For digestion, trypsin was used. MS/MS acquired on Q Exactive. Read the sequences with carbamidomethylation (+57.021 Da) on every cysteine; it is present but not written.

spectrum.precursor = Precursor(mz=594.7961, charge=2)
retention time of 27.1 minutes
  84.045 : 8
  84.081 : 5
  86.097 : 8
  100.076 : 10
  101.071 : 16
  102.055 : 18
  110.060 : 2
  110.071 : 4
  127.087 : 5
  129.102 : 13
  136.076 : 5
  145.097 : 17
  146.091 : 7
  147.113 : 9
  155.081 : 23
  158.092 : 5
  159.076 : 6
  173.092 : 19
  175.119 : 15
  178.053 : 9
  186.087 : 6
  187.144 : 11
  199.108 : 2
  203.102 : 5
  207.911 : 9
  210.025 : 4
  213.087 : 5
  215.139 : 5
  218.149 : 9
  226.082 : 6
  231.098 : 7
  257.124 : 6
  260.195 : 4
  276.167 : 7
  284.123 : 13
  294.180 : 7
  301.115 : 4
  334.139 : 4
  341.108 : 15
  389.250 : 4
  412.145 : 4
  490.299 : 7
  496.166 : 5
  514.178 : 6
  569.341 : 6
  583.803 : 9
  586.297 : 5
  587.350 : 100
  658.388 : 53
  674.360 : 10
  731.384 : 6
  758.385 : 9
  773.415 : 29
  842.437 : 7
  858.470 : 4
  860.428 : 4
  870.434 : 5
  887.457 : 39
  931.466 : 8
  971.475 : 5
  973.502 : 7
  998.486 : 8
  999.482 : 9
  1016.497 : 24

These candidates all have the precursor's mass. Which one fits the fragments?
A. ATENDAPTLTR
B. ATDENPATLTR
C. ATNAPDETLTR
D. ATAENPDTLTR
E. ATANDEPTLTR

A.

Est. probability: 99%
Marked peaks: 175.119 y1 | 276.167 y2 | 389.250 y3 | 490.299 y4 | 587.350 y5 | 294.180 y5++ | 658.388 y6 | 773.415 y7 | 887.457 y8 | 1016.497 y9 | 173.092 b2 | 158.092 y1-NH3 | 569.341 y5-H2O | 870.434 y8-NH3 | 998.486 y9-H2O | 999.482 y9-NH3 | 155.081 b2-H2O | 284.123 b3-H2O | 514.178 b5-NH3 | 145.097 a2 | 187.144 TL-CO internal | 199.108 PT internal | 203.102 TE-CO internal | 213.087 TE-H2O internal | 215.139 TL internal | 231.098 TE internal | 301.115 NDA internal | 84.045 imm(E-H2O) | 86.097 imm(L/I) | 102.055 imm(E)